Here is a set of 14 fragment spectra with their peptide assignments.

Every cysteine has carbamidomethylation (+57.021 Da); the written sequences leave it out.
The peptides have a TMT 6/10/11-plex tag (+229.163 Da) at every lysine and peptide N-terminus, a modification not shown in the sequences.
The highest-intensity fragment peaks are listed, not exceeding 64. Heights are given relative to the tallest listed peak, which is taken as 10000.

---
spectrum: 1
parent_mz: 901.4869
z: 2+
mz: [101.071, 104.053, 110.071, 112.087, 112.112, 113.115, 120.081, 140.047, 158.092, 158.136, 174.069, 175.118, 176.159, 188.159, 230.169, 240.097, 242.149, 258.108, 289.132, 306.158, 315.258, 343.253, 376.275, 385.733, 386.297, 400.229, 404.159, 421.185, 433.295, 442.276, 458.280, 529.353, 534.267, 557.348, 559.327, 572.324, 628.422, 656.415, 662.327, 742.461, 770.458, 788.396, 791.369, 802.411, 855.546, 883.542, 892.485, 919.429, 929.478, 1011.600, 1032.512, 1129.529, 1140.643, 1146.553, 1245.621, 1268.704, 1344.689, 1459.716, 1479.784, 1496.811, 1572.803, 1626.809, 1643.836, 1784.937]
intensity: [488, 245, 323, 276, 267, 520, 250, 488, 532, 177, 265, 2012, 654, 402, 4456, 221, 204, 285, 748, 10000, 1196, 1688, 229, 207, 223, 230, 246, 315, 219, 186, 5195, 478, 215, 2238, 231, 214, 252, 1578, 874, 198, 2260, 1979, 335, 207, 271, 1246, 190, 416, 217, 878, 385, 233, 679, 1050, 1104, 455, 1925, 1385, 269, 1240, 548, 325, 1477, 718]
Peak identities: y2 at 306.16 | b2 at 458.28 | tag ion at 230.17 | b5 at 770.46 | b3 at 557.35 | y1 at 175.12 | y11 at 1344.69 | b1 at 343.25 | b4 at 656.42 | y12 at 1459.72 | b6 at 883.54 | b11 at 1496.81 | a1 at 315.26 | y10 at 1245.62 | y9 at 1146.55 | b7 at 1011.60 | y5 at 662.33 | y2-NH3 at 289.13 | b8 at 1140.64 | y1-NH3 at 158.09 | imm Q at 101.07 | a3 at 529.35 | b9 at 1268.70 | y7 at 919.43 | y8 at 1032.51 | y6 at 791.37 | y3 at 421.19 | QE internal at 258.11 | imm R-NH3 at 112.09 | a6 at 855.55 | b11-NH3 at 1479.78 | a4 at 628.42 | y3-NH3 at 404.16 | imm M at 104.05 | y9-NH3 at 1129.53 | QE-H2O internal at 240.10 | y4 at 534.27 | LQ internal at 242.15 | a5 at 742.46 | p-H2O++ at 892.49
Proposed peptide: LDVVNLQEQLDMR (99%)
Monoisotopic mass: 1800.9607 Da
Organism: Nematostella vectensis

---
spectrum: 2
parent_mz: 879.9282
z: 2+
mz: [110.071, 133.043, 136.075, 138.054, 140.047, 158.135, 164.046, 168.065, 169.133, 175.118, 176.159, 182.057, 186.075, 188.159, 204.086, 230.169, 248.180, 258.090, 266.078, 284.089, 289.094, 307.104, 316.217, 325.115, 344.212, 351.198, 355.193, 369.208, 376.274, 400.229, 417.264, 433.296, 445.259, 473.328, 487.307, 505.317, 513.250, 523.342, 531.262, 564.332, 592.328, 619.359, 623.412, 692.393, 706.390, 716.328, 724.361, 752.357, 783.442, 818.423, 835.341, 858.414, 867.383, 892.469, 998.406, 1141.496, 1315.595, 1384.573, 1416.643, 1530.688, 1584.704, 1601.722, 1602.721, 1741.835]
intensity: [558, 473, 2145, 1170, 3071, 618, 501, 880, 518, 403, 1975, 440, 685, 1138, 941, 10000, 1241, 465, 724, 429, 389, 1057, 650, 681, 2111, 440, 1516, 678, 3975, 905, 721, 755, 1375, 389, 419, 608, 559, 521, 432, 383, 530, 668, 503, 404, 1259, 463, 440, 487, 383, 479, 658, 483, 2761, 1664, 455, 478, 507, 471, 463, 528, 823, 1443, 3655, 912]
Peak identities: tag ion at 230.17 | y1 at 376.27 | b5 at 867.38 | b1 at 344.21 | y5 at 892.47 | b2 at 445.26 | y4 at 706.39 | a2 at 417.26 | y3 at 619.36 | a1 at 316.22 | y2 at 505.32 | b3 at 592.33 | b4 at 752.36 | imm C(cam) at 133.04 | a4 at 724.36 | y2-H2O at 487.31 | a3 at 564.33
Proposed peptide: NTFCDWSNEK (99%)
Monoisotopic mass: 1757.8449 Da
Organism: Nematostella vectensis

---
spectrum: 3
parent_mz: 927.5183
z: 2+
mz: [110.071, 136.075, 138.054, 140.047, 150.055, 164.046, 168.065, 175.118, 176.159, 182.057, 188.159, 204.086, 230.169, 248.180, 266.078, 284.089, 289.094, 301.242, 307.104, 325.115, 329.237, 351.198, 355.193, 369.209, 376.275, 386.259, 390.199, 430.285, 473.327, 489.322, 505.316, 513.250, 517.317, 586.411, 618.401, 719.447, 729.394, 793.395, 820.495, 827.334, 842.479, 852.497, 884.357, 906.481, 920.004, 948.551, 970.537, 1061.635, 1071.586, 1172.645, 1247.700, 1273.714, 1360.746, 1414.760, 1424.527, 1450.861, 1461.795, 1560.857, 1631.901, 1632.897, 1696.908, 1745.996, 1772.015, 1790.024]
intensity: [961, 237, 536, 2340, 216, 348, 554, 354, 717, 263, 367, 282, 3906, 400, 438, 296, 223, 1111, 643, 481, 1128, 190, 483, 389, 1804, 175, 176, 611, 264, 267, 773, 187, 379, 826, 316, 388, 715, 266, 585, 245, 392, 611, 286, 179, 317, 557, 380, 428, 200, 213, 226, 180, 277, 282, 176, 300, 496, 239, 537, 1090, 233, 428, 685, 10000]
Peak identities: tag ion at 230.17 | y1 at 376.28 | b1 at 329.24 | a1 at 301.24 | y2 at 505.32 | b5-CH4SO at 729.39 | b2 at 430.29 | y5 at 820.50 | y6 at 948.55 | y11-CH4SO at 1461.80 | y7 at 1061.64 | b6-CH4SO at 842.48 | y4 at 719.45 | b7-CH4SO at 970.54 | b3 at 517.32 | y3 at 618.40 | b11-CH4SO at 1414.76 | y10-CH4SO at 1360.75 | a3 at 489.32 | b5 at 793.40 | b8-CH4SO at 1071.59 | y9-CH4SO at 1273.71 | b6 at 906.48
Proposed peptide: VTSM(+15.99)EIQTTIEK (99%)
Monoisotopic mass: 1853.0222 Da

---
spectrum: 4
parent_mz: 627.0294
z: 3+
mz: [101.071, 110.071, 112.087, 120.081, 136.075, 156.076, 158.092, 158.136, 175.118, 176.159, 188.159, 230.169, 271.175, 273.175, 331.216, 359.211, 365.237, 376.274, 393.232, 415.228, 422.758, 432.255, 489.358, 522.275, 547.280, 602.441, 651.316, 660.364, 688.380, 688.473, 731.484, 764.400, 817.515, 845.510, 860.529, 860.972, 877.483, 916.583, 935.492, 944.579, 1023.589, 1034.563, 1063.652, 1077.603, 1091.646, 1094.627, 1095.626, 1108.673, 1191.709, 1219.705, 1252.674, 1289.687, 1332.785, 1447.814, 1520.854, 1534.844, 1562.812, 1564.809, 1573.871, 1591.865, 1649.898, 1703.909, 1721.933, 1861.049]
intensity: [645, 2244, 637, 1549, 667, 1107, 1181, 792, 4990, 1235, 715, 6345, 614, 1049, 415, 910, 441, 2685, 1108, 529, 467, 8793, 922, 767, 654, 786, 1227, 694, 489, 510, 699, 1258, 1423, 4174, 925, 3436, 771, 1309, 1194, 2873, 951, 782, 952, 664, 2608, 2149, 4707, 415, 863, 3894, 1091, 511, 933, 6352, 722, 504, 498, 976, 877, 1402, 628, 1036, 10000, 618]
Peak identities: y4 at 432.26 | b8 at 1447.81 | tag ion at 230.17 | y1 at 175.12 | b3 at 845.51 | b6 at 1219.71 | b4 at 944.58 | b5 at 1091.65 | imm F at 120.08 | a3 at 817.52 | b10 at 1591.87 | a4 at 916.58 | y8 at 935.49 | y1-NH3 at 158.09 | a5 at 1063.65 | b7 at 1332.79 | b1 at 359.21 | b10-H2O at 1573.87 | a6 at 1191.71 | y9 at 1034.56 | y11 at 1520.85 | y6 at 660.36 | y5 at 547.28 | imm Q at 101.07 | imm R-NH3 at 112.09 | y2-NH3 at 271.18 | y4-NH3 at 415.23 | a2 at 688.47 | b9 at 1534.84 | a1 at 331.22
Proposed peptide: EKEVFQLDSGLR (99%)
Monoisotopic mass: 1878.0617 Da
Organism: Nematostella vectensis

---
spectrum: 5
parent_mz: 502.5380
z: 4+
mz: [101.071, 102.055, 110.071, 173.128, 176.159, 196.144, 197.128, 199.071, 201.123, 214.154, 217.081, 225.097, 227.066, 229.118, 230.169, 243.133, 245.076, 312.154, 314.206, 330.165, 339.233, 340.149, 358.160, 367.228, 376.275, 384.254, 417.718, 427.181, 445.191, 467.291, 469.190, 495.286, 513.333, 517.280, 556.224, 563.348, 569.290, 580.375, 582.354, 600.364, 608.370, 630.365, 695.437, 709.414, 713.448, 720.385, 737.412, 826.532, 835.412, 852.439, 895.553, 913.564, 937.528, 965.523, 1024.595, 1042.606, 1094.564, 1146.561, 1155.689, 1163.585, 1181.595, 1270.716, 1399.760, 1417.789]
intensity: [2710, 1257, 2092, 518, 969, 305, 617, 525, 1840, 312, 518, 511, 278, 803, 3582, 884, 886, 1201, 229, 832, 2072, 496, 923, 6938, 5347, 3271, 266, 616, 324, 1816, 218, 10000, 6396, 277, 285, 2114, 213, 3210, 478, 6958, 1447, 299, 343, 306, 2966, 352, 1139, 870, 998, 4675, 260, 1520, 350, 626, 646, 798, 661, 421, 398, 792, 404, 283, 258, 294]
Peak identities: b2 at 495.29 | y3 at 600.36 | b1 at 367.23 | y2 at 513.33 | y1 at 376.28 | b5 at 852.44 | tag ion at 230.17 | a3 at 580.38 | y4 at 713.45 | imm Q at 101.07 | imm H at 110.07 | a1 at 339.23 | SL internal at 201.12 | a2 at 467.29 | y6 at 913.56 | b3 at 608.37 | imm E at 102.06 | LES-H2O internal at 312.15 | b4 at 737.41 | b5-NH3 at 835.41 | IED internal at 358.16 | ED internal at 245.08 | IE internal at 243.13 | y5 at 826.53 | LES internal at 330.17 | DL internal at 229.12 | y7 at 1042.61 | b8-H2O at 1163.59 | b7 at 1094.56 | y7-H2O at 1024.60 | b6 at 965.52 | ES-H2O internal at 199.07 | ES internal at 217.08 | SL-CO internal at 173.13 | SH internal at 225.10 | IED-H2O internal at 340.15 | y3-H2O at 582.35 | b8 at 1181.60 | y8 at 1155.69 | b4-NH3 at 720.39 | a6 at 937.53 | y4-H2O at 695.44 | DLES internal at 445.19 | a4 at 709.41 | y9 at 1270.72 | ED-H2O internal at 227.07 | b5-H2O++ at 417.72 | y6-H2O at 895.55 | y10 at 1399.76 | SLL internal at 314.21
Proposed peptide: HQIEDLESLLSHK (99%)
Monoisotopic mass: 2006.1202 Da
Organism: Nematostella vectensis

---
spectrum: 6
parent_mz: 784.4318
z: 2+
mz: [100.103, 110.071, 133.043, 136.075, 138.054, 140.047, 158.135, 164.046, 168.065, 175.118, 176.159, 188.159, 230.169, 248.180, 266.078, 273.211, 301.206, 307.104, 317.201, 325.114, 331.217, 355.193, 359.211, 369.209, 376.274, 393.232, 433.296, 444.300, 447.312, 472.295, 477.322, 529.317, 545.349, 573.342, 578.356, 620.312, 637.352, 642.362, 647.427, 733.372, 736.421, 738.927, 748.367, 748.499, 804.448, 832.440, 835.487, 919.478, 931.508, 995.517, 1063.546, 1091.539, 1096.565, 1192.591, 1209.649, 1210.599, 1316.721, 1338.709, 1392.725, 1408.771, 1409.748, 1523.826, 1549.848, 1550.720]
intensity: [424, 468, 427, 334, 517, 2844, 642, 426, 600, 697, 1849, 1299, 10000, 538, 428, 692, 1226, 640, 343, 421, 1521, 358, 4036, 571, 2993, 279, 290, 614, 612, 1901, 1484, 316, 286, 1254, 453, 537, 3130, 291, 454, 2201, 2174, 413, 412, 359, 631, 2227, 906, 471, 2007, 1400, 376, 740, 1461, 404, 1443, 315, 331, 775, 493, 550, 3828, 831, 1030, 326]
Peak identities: tag ion at 230.17 | b1 at 359.21 | y3 at 637.35 | y1 at 376.27 | b5 at 832.44 | b4 at 733.37 | y4 at 736.42 | b6 at 931.51 | b2 at 472.30 | a1 at 331.22 | y2 at 477.32 | y7 at 1096.57 | y8 at 1209.65 | y6 at 995.52 | b3 at 573.34 | y5 at 835.49 | b7 at 1091.54 | a5 at 804.45 | a2 at 444.30 | imm C(cam) at 133.04 | b8 at 1192.59 | a7 at 1063.55 | a3 at 545.35
Proposed peptide: ELTCVVCTK (99%)
Monoisotopic mass: 1566.8515 Da

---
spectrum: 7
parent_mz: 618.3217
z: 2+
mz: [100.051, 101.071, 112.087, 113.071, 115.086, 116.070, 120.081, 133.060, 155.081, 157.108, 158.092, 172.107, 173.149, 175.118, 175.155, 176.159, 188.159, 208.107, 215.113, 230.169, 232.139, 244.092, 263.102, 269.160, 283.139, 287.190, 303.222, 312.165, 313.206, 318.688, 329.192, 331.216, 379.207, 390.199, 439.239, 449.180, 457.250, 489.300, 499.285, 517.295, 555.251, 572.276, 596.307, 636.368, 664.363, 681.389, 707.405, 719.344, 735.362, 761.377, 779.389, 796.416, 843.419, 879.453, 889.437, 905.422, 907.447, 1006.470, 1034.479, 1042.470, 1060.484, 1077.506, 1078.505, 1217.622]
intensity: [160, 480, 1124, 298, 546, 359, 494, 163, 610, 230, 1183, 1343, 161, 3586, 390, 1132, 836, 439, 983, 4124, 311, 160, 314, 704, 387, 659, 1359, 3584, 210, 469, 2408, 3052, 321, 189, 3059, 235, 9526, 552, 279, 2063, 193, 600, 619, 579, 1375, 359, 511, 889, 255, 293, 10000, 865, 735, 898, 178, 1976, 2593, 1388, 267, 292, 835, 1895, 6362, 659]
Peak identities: b4 at 779.39 | y4 at 457.25 | tag ion at 230.17 | y1 at 175.12 | y3-NH3 at 312.17 | y4-H2O at 439.24 | b1 at 331.22 | b5 at 907.45 | y3 at 329.19 | b2 at 517.30 | y7 at 905.42 | b3 at 664.36 | a1 at 303.22 | y1-NH3 at 158.09 | imm R-NH3 at 112.09 | y2-NH3 at 215.11 | a5 at 879.45 | y6 at 719.34 | PG internal at 155.08 | y5 at 572.28 | a3 at 636.37 | a2 at 489.30 | imm F at 120.08 | imm Q at 101.07 | QPG internal at 283.14 | FD internal at 263.10 | y2 at 232.14 | b4-H2O at 761.38 | b2-H2O at 499.29 | WFD internal at 449.18 | y1-H2O at 157.11 | y5-NH3 at 555.25 | b5-H2O at 889.44 | DQ internal at 244.09
Proposed peptide: TWFDQPGR (99%)
Monoisotopic mass: 1234.6298 Da

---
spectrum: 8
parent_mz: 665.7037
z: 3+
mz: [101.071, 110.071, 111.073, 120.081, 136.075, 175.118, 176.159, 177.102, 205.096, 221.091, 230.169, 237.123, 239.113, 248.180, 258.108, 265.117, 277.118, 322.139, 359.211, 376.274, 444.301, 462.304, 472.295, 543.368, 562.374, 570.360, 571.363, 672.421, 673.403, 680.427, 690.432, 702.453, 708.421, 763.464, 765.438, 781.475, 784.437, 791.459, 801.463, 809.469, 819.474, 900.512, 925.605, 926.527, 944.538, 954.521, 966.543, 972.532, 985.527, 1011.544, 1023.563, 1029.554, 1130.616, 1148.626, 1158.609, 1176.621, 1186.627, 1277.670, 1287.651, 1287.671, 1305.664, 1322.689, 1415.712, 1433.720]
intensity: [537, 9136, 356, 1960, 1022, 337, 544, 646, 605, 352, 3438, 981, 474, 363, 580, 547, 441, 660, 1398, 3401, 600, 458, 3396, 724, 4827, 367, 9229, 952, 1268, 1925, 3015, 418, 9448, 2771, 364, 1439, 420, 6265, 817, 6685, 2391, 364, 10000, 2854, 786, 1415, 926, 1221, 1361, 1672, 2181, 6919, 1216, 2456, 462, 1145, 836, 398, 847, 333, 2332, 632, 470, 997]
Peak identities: b4 at 708.42 | b3 at 571.36 | imm H at 110.07 | b7 at 1029.55 | b5 at 809.47 | b5-H2O at 791.46 | y3 at 562.37 | tag ion at 230.17 | y1 at 376.27 | b2 at 472.30 | y4 at 690.43 | a8 at 1148.63 | y5 at 819.47 | b9 at 1305.66 | y7 at 1023.56 | imm F at 120.08 | a4 at 680.43 | b7-H2O at 1011.54 | a5 at 781.48 | b6-H2O at 954.52 | b1 at 359.21 | y4-NH3 at 673.40 | b6 at 972.53 | b8 at 1176.62 | imm Y at 136.08 | b10 at 1433.72 | TY-CO internal at 237.12 | y4-H2O at 672.42 | y6 at 966.54 | b9-H2O at 1287.65 | y8 at 1186.63 | y5-H2O at 801.46 | a6 at 944.54 | a3 at 543.37 | TYG internal at 322.14 | GF-CO internal at 177.10 | GF internal at 205.10 | a2 at 444.30 | EQ internal at 258.11 | TY internal at 265.12 | imm Q at 101.07 | HT internal at 239.11 | b10-H2O at 1415.71 | b8-H2O at 1158.61 | FE internal at 277.12 | a9 at 1277.67 | imm H isotope at 111.07 | YG internal at 221.09 | y9 at 1287.67
Proposed peptide: EIVHTYGFEQVSK (99%)
Monoisotopic mass: 1994.0879 Da

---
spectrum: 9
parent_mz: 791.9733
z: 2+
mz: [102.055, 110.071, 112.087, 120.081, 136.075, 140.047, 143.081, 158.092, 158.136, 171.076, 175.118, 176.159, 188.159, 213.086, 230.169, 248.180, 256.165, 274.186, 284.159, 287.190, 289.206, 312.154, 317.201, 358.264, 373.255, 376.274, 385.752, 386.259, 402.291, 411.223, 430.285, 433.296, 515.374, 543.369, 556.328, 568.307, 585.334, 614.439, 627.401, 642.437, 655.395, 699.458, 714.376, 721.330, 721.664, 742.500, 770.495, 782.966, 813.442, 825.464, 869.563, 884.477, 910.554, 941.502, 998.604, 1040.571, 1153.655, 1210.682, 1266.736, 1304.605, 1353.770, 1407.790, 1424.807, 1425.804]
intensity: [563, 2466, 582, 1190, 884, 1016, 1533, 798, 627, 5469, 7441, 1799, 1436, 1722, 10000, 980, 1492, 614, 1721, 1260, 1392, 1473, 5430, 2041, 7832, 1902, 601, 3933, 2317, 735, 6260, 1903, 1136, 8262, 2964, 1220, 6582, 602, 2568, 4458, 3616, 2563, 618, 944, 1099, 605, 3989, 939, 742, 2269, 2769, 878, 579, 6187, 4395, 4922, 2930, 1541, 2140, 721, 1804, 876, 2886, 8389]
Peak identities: tag ion at 230.17 | b3 at 543.37 | y3 at 373.26 | y1 at 175.12 | y5 at 585.33 | b2 at 430.29 | y9 at 941.50 | b1 at 317.20 | y10 at 1040.57 | b4 at 642.44 | b8 at 998.60 | b6 at 770.50 | y11 at 1153.66 | b7 at 869.56 | b5 at 699.46 | a2 at 402.29 | y12 at 1266.74 | PD internal at 213.09 | b10 at 1210.68 | PDV internal at 312.15 | a1 at 289.21 | y5-NH3 at 568.31 | a3 at 515.37 | p-H2O++ at 782.97 | y8 at 884.48 | y1-NH3 at 158.09 | y7 at 813.44 | PDVV internal at 411.22 | y6 at 714.38 | y2 at 274.19 | a6 at 742.50 | a4 at 614.44 | imm R-NH3 at 112.09 | imm E at 102.06
Proposed peptide: SLLVGAVEPDVVR (99%)
Monoisotopic mass: 1581.9293 Da

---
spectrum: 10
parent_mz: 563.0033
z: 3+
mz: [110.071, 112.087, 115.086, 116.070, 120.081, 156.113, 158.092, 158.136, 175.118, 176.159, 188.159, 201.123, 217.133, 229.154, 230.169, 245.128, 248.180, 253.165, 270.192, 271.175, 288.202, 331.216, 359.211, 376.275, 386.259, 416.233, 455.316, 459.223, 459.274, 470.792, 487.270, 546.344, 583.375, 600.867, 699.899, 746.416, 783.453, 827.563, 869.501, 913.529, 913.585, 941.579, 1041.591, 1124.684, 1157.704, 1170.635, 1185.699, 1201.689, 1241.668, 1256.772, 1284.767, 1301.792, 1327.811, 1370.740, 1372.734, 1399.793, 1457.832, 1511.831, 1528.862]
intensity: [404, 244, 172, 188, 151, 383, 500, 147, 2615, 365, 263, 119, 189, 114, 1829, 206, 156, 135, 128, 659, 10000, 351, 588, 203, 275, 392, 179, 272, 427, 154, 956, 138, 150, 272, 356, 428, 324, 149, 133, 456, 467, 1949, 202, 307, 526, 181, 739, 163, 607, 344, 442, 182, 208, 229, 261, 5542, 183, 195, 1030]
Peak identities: y2 at 288.20 | b9 at 1399.79 | y1 at 175.12 | b5 at 941.58 | tag ion at 230.17 | b3 at 487.27 | b7 at 1185.70 | y2-NH3 at 271.18 | b1 at 359.21 | a7 at 1157.70 | y1-NH3 at 158.09 | a5 at 913.59 | PKPFVD internal at 913.53 | b8 at 1284.77 | y6 at 746.42 | a3 at 459.27 | b2 at 416.23 | a1 at 331.22 | a8 at 1256.77 | y8++ at 600.87 | PFVD internal at 459.22 | imm R-NH3 at 112.09 | PF internal at 245.13 | PF-CO internal at 217.13 | PK internal at 455.32 | imm F at 120.08 | GAPK internal at 583.38 | y2-H2O at 270.19
Proposed peptide: EGAPKPFVDLR (99%)
Monoisotopic mass: 1685.9870 Da
Organism: Nematostella vectensis

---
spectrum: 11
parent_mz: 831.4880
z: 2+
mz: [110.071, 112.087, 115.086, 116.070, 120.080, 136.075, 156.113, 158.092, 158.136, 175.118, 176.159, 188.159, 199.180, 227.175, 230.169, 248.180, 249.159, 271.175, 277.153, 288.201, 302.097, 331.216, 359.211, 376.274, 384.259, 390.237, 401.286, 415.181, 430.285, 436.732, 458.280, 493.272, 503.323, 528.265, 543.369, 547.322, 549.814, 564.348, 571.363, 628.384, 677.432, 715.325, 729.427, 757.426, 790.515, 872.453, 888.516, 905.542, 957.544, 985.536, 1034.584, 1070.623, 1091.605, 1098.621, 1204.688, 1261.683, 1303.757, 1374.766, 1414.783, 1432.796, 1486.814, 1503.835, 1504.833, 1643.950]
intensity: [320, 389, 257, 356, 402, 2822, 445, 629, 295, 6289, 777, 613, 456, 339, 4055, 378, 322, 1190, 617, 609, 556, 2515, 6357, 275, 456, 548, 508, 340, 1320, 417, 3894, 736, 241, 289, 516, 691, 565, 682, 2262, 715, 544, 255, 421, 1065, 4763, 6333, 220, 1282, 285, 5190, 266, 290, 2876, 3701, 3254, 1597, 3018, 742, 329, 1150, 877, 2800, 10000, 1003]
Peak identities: b1 at 359.21 | b6 at 872.45 | y1 at 175.12 | b7 at 985.54 | y6 at 790.52 | tag ion at 230.17 | b2 at 458.28 | b8 at 1098.62 | y10 at 1204.69 | y11 at 1303.76 | y9 at 1091.61 | imm Y at 136.08 | a1 at 331.22 | b3 at 571.36 | b9 at 1261.68 | a2 at 430.29 | y7 at 905.54 | y2-NH3 at 271.18 | b5 at 757.43 | b10 at 1374.77 | b4 at 628.38 | y4-NH3 at 547.32 | y4 at 564.35 | y1-NH3 at 158.09 | IY internal at 277.15 | y2 at 288.20 | GED internal at 302.10 | LIY internal at 390.24 | y5 at 677.43 | a3 at 543.37 | y3 at 401.29 | y3-NH3 at 384.26 | LI-CO internal at 199.18 | a5 at 729.43 | imm R-NH3 at 112.09 | LGED internal at 415.18 | LI internal at 227.18 | IY-CO internal at 249.16 | a8 at 1070.62 | a7 at 957.54 | y8 at 1034.58 | LIYL internal at 503.32 | y7-NH3 at 888.52
Proposed peptide: EVLGEDLIYLIR (99%)
Monoisotopic mass: 1660.9603 Da
Organism: Nematostella vectensis

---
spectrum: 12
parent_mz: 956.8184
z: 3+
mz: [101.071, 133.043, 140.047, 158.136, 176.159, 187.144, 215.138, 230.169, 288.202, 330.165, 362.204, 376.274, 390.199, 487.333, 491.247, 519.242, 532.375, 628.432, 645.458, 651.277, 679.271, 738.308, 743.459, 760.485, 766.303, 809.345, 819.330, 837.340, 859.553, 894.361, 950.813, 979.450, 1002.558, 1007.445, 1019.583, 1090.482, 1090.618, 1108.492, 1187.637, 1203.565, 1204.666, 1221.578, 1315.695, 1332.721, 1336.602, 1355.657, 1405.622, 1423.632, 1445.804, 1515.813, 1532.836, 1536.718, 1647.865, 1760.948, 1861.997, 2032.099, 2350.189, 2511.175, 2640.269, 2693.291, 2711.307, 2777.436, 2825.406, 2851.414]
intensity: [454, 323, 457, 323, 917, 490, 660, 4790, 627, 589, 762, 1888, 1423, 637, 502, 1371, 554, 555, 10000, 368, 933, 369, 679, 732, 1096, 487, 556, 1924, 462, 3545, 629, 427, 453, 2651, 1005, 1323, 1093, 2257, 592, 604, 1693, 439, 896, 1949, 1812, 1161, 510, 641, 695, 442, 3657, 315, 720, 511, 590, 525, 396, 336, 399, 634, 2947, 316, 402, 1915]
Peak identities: y3 at 645.46 | tag ion at 230.17 | y11 at 1532.84 | b6 at 894.36 | b7 at 1007.45 | b8 at 1108.49 | y9 at 1332.72 | b5 at 837.34 | y1 at 376.27 | b10 at 1336.60 | y8 at 1204.67 | b1 at 390.20 | b2 at 519.24 | b8-H2O at 1090.48 | b4 at 766.30 | y7 at 1090.62 | y6 at 1019.58 | b3 at 679.27 | y9-NH3 at 1315.70 | a1 at 362.20 | y4 at 760.49 | y12 at 1647.87 | y10 at 1445.80 | y4-NH3 at 743.46 | LT internal at 215.14 | b11 at 1423.63 | p-H2O+++ at 950.81 | b9-H2O at 1203.57 | y8-NH3 at 1187.64 | y14 at 1862.00 | TLD internal at 330.17 | b5-H2O at 819.33 | y3-NH3 at 628.43 | y2 at 532.38 | y16 at 2032.10 | y13 at 1760.95 | b11-H2O at 1405.62 | a2 at 491.25 | LT-CO internal at 187.14 | a5 at 809.35 | y5 at 859.55 | imm Q at 101.07 | y6-NH3 at 1002.56 | y11-NH3 at 1515.81 | b9 at 1221.58 | a7 at 979.45 | y19 at 2350.19 | a4 at 738.31 | a3 at 651.28 | imm C(cam) at 133.04 | b12 at 1536.72
Proposed peptide: CECSAGLTLDSIQNACVDLRK (99%)
Monoisotopic mass: 2867.4345 Da
Organism: Nematostella vectensis

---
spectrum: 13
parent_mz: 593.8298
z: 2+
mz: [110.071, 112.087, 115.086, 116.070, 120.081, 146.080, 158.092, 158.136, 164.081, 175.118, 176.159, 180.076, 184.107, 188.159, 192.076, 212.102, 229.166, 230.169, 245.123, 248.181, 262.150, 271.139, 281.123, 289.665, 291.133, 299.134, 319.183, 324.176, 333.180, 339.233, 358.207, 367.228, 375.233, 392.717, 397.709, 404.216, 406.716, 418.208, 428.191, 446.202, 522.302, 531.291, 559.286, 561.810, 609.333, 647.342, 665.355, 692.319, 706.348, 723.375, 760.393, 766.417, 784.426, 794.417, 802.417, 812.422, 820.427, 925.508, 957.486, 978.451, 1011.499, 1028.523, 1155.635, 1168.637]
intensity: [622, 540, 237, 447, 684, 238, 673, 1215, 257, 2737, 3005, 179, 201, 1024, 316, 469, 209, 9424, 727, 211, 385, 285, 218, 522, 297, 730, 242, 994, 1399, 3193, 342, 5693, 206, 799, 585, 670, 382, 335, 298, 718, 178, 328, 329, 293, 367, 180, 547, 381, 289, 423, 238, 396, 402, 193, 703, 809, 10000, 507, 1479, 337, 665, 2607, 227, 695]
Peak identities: y7 at 820.43 | tag ion at 230.17 | b1 at 367.23 | a1 at 339.23 | y1 at 175.12 | b4++ at 333.18 | b4-H2O++ at 324.18 | b5 at 812.42 | PNS internal at 299.13 | y2-NH3 at 245.12 | PNSF internal at 446.20 | y7-H2O at 802.42 | imm F at 120.08 | y1-NH3 at 158.09 | imm H at 110.07 | b5-H2O++ at 397.71 | b4 at 665.36 | imm R-NH3 at 112.09 | b6 at 925.51 | PN internal at 212.10 | y6 at 723.38 | a5 at 784.43 | y2 at 262.15 | b5++ at 406.72 | y5 at 609.33 | y3-NH3 at 358.21 | PNSFL internal at 559.29 | y6-NH3 at 706.35 | PNS-H2O internal at 281.12 | y3 at 375.23 | PN-CO internal at 184.11 | b5-H2O at 794.42 | b4-H2O at 647.34 | y4 at 522.30
Proposed peptide: HPNSFLSR (99%)
Monoisotopic mass: 1185.6457 Da
Organism: Nematostella vectensis

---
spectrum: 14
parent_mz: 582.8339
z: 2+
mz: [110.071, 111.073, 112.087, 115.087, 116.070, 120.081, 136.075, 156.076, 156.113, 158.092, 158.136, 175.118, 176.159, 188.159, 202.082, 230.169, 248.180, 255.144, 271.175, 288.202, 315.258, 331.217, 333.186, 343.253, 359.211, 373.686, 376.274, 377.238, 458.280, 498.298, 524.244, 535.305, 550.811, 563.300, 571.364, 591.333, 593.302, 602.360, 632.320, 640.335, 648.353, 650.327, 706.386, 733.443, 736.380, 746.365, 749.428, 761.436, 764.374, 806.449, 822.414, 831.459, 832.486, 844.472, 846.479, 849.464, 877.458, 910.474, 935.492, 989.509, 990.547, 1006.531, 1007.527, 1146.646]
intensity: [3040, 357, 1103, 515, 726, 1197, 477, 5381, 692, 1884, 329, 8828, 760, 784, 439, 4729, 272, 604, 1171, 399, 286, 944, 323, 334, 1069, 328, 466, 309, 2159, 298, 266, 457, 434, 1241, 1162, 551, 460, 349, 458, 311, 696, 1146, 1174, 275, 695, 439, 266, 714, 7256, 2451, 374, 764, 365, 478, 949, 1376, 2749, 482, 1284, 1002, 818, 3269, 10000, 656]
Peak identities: y1 at 175.12 | b5 at 764.37 | tag ion at 230.17 | b6 at 877.46 | y7 at 806.45 | y1-NH3 at 158.09 | a6 at 849.46 | b3 at 563.30 | imm F at 120.08 | y2-NH3 at 271.18 | b4 at 650.33 | imm R-NH3 at 112.09 | b1 at 359.21 | a1 at 331.22 | b7 at 990.55 | a5 at 736.38 | b4-H2O at 632.32 | a3 at 535.31 | b5-H2O at 746.37 | y2 at 288.20 | y5 at 602.36 | y4-NH3 at 498.30 | y6 at 749.43
Proposed peptide: EGFSNILR (99%)
Monoisotopic mass: 1163.6502 Da
Organism: Nematostella vectensis

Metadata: In terms of species, the sample is from Nematostella vectensis. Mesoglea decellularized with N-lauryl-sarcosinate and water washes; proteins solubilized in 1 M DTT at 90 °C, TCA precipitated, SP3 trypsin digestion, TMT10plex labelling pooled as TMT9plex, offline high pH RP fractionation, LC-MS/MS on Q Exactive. The digest was prepared with trypsin. Measured on Q Exactive.